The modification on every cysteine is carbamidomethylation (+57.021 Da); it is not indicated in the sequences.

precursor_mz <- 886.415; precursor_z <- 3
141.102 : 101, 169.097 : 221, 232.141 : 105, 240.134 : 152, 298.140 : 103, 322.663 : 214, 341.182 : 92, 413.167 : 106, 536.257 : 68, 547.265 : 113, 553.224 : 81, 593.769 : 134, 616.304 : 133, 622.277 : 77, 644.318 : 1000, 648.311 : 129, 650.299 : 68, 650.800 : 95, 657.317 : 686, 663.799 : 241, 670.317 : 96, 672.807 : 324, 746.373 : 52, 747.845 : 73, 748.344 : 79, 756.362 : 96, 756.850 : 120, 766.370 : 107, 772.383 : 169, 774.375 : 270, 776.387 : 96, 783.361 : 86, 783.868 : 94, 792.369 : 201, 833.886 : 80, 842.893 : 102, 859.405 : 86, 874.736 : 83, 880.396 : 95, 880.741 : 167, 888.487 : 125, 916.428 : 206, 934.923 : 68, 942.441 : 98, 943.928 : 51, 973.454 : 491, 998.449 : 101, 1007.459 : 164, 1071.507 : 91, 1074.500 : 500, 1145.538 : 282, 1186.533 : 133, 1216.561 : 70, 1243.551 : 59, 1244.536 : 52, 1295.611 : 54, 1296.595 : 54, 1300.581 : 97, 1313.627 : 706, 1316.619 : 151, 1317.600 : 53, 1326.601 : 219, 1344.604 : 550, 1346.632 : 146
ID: RKSEDGTPAEDGTPAATGGSQPPSMGR 0.99
Molecular formula: C106H173N35O43S | Calculated mass: 2656.2147 Da | Explained intensity: 85% | Protein match: Myb-binding protein 1A (MYBBP1A, Q9BQG0) | Organism: Homo sapiens | Neutral mass: 2656.223 Da
What each peak is: 232.141: y2, 547.265: y5, 644.318: y6, 322.663: y6²⁺, 772.383: y7, 859.405: y8, 916.428: y9, 973.454: y10, 1074.500: y11, 1145.538: y12, 1313.627: y14, 657.317: y14²⁺, 616.304: b5, 774.375: b7, 1071.507: b10, 536.257: b10²⁺, 1186.533: b11, 593.769: b11²⁺, 1243.551: b12, 622.277: b12²⁺, 1344.604: b13, 672.807: b13²⁺, 756.850: b15²⁺, 792.369: b16²⁺, 842.893: b17²⁺, 1007.459: b21²⁺, 1295.611: y14-H2O, 1296.595: y14-NH3, 648.311: y14-H2O²⁺, 756.362: b7-H2O, 1326.601: b13-H2O, 663.799: b13-H2O²⁺, 747.845: b15-H2O²⁺, 748.344: b15-NH3²⁺, 783.361: b16-H2O²⁺, 833.886: b17-H2O²⁺, 934.923: b20-NH3²⁺, 998.449: b21-H2O²⁺, 880.741: prec-NH3³⁺, 141.102: int PA-CO, 169.097: int PA, 240.134: int PAA, 298.140: int PAE, 341.182: int TPAA, 413.167: int PAED, 783.868: b16-H2O²⁺+i

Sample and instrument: The biological source of the sample is Homo sapiens. Sample details: extract: whole proteome; method: triplex SILAC (light/medium/heavy), basic reversed-phase fractionation, Q Exactive; silac mix: light DMSO, medium lenalidomide 1 uM, heavy lenalidomide 10 uM; fraction: 09. Protease used: trypsin. Fragmentation: HCD.